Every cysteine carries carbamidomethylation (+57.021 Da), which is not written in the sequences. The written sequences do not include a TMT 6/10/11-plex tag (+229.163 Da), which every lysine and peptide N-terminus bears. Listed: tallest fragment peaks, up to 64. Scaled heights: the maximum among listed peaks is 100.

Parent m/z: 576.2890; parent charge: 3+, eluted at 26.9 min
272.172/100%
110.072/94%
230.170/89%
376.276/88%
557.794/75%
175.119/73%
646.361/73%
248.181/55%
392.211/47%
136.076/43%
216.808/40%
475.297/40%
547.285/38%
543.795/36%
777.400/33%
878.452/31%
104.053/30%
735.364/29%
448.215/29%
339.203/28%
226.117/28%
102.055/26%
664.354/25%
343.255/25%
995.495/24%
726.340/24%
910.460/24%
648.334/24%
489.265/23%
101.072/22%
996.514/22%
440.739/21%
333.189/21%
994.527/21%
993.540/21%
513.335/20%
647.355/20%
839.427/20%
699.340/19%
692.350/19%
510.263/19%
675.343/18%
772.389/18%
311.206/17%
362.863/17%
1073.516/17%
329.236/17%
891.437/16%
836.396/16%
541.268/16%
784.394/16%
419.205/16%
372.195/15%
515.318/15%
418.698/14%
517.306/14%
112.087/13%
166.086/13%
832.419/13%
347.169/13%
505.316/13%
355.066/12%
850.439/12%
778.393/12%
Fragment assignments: 102.055 [imm. E], 104.053 [imm. M], 112.087 [imm. R-NH3], 175.119 [y1], 230.170 [intact tag], 333.189 [y3], 343.255 [b1], 448.215 [y4], 547.285 [y5], 646.361 [b4], 648.334 [y6], 735.364 [y7], 777.400 [b5], 891.437 [b6]
ID: LSSEMNTSTVN(deam)SAR
Confidence: 99%
Elemental formula: C66[13C]4H120N19[15N]O28S
Calculated monoisotopic mass: 1725.8406 Da
Mass error: +2.6 ppm
Bonds covered: 10 of 13
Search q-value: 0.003
Order not fixed by the main ion series: S2-E4, S12-A13

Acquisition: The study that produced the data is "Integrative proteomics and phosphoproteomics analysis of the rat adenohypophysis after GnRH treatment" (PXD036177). This sample is of Rattus norvegicus origin. Sample conditions: material: adenohypophysis; multiplexed conditions: negative control and GnRH (gonadorelin) treated. Proteins were digested with trypsin. Setup: Q Exactive HF, HCD.